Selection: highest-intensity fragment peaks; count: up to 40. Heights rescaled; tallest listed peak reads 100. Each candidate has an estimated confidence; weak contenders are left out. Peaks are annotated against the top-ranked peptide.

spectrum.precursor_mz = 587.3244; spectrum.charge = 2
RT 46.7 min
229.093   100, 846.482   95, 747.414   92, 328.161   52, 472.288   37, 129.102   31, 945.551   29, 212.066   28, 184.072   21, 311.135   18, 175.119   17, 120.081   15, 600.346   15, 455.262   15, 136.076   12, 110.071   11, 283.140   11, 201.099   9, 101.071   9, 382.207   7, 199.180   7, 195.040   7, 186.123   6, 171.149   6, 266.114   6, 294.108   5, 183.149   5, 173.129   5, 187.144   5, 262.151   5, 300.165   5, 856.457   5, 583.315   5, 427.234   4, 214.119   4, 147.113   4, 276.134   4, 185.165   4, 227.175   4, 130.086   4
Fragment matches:
101.071 immonium Q
120.081 immonium F
175.119 y1
186.123 int NV-CO
201.099 a2
212.066 b2-NH3
214.119 int NV
229.093 b2
262.151 y2
276.134 int FQ
300.165 a3
311.135 b3-NH3
328.161 b3
427.234 b4
455.262 y4-NH3
472.288 y4
583.315 y5-NH3
600.346 y5
747.414 y6
846.482 y7
945.551 y8
Top candidate: NNVVFQPISR
Estimated confidence: almost certain, 99%
Modifications: none
Calculated mass: 1172.6302 Da
Error: +3.4 ppm
Matched intensity: 78%
Bonds covered: 7 of 9
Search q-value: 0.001
Order not shown by the fragments: P7-I8

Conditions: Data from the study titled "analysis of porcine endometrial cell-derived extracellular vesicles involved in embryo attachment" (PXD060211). Organism(s): Sus scrofa domesticus. Conditions of this sample: strain: primary endometrial cells; material: extracellular vesicles from cell culture medium; medium: DMEM without fetal bovine serum. Proteolysis was carried out with trypsin. The measurements were made on Q Exactive.